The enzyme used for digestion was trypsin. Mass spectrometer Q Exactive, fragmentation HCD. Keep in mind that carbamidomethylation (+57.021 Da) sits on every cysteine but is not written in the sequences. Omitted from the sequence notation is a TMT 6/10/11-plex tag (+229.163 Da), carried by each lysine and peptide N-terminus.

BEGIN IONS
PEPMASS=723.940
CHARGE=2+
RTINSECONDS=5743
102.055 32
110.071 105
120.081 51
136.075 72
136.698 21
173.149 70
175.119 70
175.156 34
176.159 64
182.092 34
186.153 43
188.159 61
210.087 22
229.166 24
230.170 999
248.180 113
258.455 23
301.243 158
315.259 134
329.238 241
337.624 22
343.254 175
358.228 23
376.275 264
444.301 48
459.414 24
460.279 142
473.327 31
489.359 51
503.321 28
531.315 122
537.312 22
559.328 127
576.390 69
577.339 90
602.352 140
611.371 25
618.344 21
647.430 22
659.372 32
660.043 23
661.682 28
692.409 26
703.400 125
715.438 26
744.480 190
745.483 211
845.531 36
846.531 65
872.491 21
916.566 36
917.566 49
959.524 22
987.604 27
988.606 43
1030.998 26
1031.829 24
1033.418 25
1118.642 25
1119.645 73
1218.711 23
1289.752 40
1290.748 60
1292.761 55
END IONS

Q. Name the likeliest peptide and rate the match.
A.
1. VMAATPASLK (99%)

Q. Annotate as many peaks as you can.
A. 376.275 (y1) | 489.359 (y2) | 576.390 (y3) | 647.430 (y4) | 744.480 (y5) | 845.531 (y6) | 916.566 (y7) | 987.604 (y8) | 1118.642 (y9) | 329.238 (b1) | 460.279 (b2) | 531.315 (b3) | 602.352 (b4) | 703.400 (b5) | 301.243 (a1) | 503.321 (a3) | 230.170 (tag ion)